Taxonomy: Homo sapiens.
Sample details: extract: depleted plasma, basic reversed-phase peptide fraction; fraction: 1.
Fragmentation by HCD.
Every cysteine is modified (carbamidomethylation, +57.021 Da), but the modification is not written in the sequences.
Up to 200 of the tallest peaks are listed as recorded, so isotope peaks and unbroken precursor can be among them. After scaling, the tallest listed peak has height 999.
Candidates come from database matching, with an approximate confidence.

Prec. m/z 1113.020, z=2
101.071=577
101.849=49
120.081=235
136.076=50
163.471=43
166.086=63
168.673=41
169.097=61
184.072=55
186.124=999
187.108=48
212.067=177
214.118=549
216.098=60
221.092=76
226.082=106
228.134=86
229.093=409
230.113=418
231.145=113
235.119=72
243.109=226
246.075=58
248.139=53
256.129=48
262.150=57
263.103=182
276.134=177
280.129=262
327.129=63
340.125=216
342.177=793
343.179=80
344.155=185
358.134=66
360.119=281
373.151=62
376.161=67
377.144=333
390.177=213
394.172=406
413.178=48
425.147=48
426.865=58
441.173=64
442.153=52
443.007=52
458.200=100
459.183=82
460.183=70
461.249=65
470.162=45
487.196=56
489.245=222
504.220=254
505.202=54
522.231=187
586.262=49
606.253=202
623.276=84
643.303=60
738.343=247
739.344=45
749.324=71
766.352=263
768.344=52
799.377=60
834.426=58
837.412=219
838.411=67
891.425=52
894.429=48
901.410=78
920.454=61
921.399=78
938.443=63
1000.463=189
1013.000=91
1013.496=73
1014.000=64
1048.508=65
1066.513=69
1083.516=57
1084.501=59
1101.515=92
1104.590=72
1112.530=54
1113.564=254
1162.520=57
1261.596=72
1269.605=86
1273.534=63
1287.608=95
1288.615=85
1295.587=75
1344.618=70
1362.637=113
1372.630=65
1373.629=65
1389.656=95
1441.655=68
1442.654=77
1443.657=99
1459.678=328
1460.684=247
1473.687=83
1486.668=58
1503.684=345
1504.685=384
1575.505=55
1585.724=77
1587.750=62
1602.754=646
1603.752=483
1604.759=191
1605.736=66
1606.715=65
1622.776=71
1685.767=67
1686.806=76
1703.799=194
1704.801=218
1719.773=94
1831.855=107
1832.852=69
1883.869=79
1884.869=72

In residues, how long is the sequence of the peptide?
19 residues long.

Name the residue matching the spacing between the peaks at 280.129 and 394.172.
Taking the difference yields 114.043, in agreement with asparagine (N), residue mass 114.043.

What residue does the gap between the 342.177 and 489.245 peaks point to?
Gap: 147.068 | Match: phenylalanine (F) | Residue mass: 147.068

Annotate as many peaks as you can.
166.086 -> y1, 280.129 -> y2, 394.172 -> y3, 522.231 -> y4, 623.276 -> y5, 1362.637 -> y12, 1459.678 -> y13, 1883.869 -> y16, 214.118 -> b2, 342.177 -> b3, 489.245 -> b4, 766.352 -> b6, 1000.463 -> b8, 1101.515 -> b9, 1287.608 -> b11, 1503.684 -> b13, 1602.754 -> b14, 1703.799 -> b15, 1831.855 -> b16, 263.103 -> y2-NH3, 376.161 -> y3-H2O, 377.144 -> y3-NH3, 504.220 -> y4-H2O, 505.202 -> y4-NH3, 606.253 -> y5-NH3, 921.399 -> y8-NH3, 1344.618 -> y12-H2O, 1442.654 -> y13-NH3, 1719.773 -> y15-NH3, 586.262 -> b5-NH3, 749.324 -> b6-NH3, 1269.605 -> b11-H2O, 1486.668 -> b13-NH3, 1585.724 -> b14-NH3, 186.124 -> a2, 461.249 -> a4, 169.097 -> int(SV-H2O), 187.108 -> int(SV), 228.134 -> int(VQ), 229.093 -> int(NN), 230.113 -> int(TQ), 235.119 -> int(PH), 243.109 -> int(QN), 248.139 -> int(QF-CO), 276.134 -> int(QF), 344.155 -> int(TQN), 390.177 -> int(QFN), 458.200 -> int(TQNN), 101.071 -> imm Q, 120.081 -> imm F, 136.076 -> imm Y, 343.179 -> b3 iso1, 1288.615 -> b11 iso1, 1443.657 -> y13-NH3 iso1, 1460.684 -> y13 iso1, 1504.685 -> b13 iso1, 1603.752 -> b14 iso1, 1604.759 -> b14 iso2, 1704.801 -> b15 iso1, 1832.852 -> b16 iso1, 1884.869 -> y16 iso1

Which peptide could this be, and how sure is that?
NVQFNYPHTSVTDVTQNNF
Certainty: 99%
Not ruled out: none found

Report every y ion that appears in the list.
y1, y2, y3, y4, y5, y12, y13 and y16.